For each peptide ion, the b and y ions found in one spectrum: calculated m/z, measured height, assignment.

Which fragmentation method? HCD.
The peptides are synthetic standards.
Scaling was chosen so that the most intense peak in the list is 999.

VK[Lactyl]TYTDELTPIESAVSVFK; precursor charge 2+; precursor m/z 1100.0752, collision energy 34
147.113	104	y1
294.181	326	y2
300.192	866	b2
393.250	84	y3
401.239	551	b3
480.282	423	y4
579.350	181	y5
650.387	102	y6
667.348	66	b11++
737.419	207	y7
866.462	185	y8
909.420	36	b7
979.546	55	y9
1076.599	999	y10
1123.552	43	b9
1177.646	434	y11
1290.730	179	y12
1419.773	113	y13
1534.800	125	y14
1635.848	130	y15
1798.911	73	y16
1899.959	79	y17

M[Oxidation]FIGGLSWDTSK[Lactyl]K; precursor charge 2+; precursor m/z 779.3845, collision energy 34
147.113	527	y1
295.111	702	b2
347.229	217	y2
408.195	480	b3
434.261	240	y3
522.238	38	b5
535.309	303	y4
650.336	259	y5
836.415	205	y6
923.447	305	y7
1036.531	107	y8
1093.552	251	y9
1150.574	999	y10
1263.658	326	y11
1410.726	46	y12

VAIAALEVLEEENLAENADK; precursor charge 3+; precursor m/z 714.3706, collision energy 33
147.113	130	y1
171.113	398	b2
262.140	194	y2
284.197	145	b3
333.177	206	y3
355.234	155	b4
426.271	283	b5
447.220	324	y4
539.355	157	b6
576.262	472	y5
647.299	999	y6
668.398	435	b7
760.384	317	y7
767.466	344	b8
874.427	403	y8
880.550	121	b9
1003.469	359	y9
1132.512	299	y10
1261.554	302	y11
1374.638	216	y12
1473.707	72	y13